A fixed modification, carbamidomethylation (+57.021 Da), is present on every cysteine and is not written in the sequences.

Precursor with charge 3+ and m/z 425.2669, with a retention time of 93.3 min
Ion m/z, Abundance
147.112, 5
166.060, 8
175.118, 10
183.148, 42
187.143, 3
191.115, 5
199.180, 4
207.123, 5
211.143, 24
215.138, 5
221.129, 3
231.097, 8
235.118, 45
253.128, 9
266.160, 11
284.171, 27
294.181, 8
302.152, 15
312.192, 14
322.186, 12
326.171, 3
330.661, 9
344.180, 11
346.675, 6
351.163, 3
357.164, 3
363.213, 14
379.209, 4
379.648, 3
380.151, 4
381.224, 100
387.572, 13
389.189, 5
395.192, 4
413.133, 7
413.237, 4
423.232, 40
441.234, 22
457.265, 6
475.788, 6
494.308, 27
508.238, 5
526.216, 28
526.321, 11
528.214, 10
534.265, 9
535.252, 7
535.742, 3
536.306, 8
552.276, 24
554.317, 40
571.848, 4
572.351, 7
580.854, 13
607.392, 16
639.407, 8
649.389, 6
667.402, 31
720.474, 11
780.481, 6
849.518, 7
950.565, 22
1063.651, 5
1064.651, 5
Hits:
  IPLTELLLPHK (high, 99%)
Modified residues: none
Molecular formula: C61H104N14O15
Intensity explained: 71%
Bonds covered: 10 of 10
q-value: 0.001
Residues whose order the peaks leave open: none
Ion assignments:
381.224 y3
235.118 internal PH
183.148 a2
554.317 b5
667.402 b6
494.308 y4
284.171 y2
211.143 b2
950.565 y8
441.234 internal PLTE
607.392 y5
363.213 y3-H2O
312.192 internal PLT
580.854 y10²⁺
387.572 y10³⁺
720.474 y6
266.160 y2-H2O
526.321 a5
344.180 internal LTE
536.306 b5-H2O
231.097 internal TE
639.407 a6
294.181 internal PLT-H2O
849.518 y7
457.265 internal LTEL
780.481 b7
475.788 y8²⁺
649.389 b6-H2O
1064.651 y9 isotope
147.112 y1
1063.651 y9
207.123 internal PH-CO
191.115 y3²⁺
215.138 internal LT
571.848 y10-H2O²⁺
326.171 internal LTE-H2O
187.143 internal LT-CO

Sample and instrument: The sample was taken from Arabidopsis thaliana. Purified TPLATE complex crosslinked with DSSO in solution, reduced, alkylated, Trypsin/LysC digested; nanoLC on 50 cm μPAC C18 column, Orbitrap Fusion Lumos data-dependent acquisition with stepped HCD. Enzyme used for proteolysis: trypsin.